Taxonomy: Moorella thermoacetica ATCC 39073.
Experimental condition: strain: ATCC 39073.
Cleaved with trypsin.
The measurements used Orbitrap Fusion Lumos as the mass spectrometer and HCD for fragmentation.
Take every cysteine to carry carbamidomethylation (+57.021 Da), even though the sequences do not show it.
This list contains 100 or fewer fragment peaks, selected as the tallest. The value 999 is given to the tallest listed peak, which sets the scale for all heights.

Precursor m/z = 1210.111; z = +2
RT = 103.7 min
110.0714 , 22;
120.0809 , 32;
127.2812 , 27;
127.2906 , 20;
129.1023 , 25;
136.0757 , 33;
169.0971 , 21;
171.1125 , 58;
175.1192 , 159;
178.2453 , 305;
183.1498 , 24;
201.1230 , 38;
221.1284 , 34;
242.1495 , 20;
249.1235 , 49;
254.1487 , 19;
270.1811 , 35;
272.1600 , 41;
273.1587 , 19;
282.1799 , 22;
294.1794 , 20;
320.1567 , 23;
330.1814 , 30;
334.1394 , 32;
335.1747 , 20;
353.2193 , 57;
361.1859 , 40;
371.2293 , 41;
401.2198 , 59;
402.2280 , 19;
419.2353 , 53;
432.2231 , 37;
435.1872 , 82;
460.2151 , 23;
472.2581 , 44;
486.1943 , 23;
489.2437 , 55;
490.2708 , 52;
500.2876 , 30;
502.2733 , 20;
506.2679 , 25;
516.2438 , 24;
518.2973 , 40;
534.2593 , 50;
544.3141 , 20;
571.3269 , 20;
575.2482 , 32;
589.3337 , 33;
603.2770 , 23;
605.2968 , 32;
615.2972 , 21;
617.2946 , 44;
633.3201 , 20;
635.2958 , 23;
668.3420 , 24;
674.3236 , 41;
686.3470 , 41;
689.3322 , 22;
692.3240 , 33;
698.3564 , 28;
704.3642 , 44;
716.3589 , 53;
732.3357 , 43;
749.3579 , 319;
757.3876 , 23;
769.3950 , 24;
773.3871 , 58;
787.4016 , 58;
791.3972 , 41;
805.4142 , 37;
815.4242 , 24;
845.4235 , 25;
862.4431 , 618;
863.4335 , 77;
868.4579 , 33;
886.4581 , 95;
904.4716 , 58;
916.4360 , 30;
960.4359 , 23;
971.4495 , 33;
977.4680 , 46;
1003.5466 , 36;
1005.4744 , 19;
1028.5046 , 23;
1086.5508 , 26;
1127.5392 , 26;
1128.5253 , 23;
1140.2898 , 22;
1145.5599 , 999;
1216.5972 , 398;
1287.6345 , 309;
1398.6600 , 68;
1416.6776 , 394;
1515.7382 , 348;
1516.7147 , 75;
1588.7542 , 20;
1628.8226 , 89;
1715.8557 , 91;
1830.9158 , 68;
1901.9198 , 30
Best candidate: VAVTFADSLVEAAPADLPYGAADR
Chance of being right: 99%
Other contenders: nothing close
Mods: none
Monoisotopic mass: 2418.2067 Da
Share of listed intensity explained: 74%
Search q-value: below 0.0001
Fragment ions:
120.0809 → F immonium
136.0757 → Y immonium
169.0971 → internal AP
171.1125 → b2
175.1192 → y1
201.1230 → internal VT
221.1284 → internal TF-28
249.1235 → internal TF
254.1487 → internal AVT-18
270.1811 → b3
272.1600 → internal AVT
334.1394 → internal FAD
353.2193 → b4-18
361.1859 → y3
371.2293 → b4
432.2231 → y4
435.1872 → internal TFAD
489.2437 → y5
500.2876 → b5-18
518.2973 → b5
571.3269 → b6-18
575.2482 → internal PYGAAD
589.3337 → b6
686.3470 → b7-18
704.3642 → b7
732.3357 → y7-17
749.3579 → y7
773.3871 → b8-18
791.3972 → b8
845.4235 → y8-17
862.4431 → y8
886.4581 → b9-18
904.4716 → b9
960.4359 → y9-17
977.4680 → y9
1003.5466 → b10
1127.5392 → y11-18
1128.5253 → y11-17
1145.5599 → y11
1216.5972 → y12
1287.6345 → y13
1398.6600 → y14-18
1416.6776 → y14
1515.7382 → y15
1628.8226 → y16
1715.8557 → y17
1830.9158 → y18
1901.9198 → y19